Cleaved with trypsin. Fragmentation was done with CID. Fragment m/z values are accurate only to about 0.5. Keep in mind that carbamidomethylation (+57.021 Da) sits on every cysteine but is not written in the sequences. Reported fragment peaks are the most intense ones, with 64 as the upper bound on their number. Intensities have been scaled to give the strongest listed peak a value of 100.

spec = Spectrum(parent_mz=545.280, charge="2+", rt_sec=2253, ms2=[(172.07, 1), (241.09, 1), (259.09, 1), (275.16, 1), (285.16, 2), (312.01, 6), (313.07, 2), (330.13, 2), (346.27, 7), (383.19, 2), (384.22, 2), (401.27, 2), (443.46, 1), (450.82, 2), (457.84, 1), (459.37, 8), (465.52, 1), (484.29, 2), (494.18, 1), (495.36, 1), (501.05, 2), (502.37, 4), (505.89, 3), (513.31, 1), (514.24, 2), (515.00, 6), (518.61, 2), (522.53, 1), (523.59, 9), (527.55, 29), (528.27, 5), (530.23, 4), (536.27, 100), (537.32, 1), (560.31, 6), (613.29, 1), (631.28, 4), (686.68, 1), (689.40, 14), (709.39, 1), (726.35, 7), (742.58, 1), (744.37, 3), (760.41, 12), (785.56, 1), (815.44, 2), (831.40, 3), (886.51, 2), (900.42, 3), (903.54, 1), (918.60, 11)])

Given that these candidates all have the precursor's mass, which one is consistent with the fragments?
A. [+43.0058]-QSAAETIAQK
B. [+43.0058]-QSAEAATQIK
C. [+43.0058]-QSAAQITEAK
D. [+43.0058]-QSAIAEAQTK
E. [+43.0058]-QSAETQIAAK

Choice A ([+43.0058]-QSAAETIAQK). Matched ions (b and y): 16 for A, 10 for B, 9 for C, 9 for D and 10 for E.

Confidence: 85%
Assignments:
346.27,y3
459.37,y4
560.31,y5
689.40,y6
760.41,y7
831.40,y8
918.60,y9
401.27,b4
530.23,b5
631.28,b6
744.37,b7
815.44,b8
900.42,y9-H2O
450.82,y9-H2O++
312.01,b3-H2O
726.35,b7-H2O
536.27,parent-H2O++